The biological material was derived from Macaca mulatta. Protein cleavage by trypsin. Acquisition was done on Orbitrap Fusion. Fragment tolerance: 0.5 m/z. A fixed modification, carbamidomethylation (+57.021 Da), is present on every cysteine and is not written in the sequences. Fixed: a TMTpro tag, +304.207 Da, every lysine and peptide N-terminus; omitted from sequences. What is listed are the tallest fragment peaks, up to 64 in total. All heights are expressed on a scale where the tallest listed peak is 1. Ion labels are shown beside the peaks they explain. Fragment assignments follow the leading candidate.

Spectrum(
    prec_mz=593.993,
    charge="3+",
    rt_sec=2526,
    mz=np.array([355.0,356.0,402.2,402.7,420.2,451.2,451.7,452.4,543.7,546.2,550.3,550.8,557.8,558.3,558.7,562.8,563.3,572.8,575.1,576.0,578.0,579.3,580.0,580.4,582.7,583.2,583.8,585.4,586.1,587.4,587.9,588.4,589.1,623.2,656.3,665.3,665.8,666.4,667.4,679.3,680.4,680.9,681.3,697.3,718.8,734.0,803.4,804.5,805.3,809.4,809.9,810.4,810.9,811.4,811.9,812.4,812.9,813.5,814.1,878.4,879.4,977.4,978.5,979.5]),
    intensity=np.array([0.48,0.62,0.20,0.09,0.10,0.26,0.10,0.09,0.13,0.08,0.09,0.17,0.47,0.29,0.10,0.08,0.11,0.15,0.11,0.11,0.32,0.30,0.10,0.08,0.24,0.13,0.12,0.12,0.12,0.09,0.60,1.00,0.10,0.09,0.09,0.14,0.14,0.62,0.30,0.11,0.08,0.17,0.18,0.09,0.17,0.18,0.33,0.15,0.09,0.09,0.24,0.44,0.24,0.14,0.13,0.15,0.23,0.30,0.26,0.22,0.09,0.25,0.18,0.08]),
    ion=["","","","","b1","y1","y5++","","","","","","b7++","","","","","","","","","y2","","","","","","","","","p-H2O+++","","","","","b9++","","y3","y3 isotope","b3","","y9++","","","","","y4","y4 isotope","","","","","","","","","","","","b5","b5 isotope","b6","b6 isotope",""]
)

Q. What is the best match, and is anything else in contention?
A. DVCAQVHSQK
Probability correct: 99%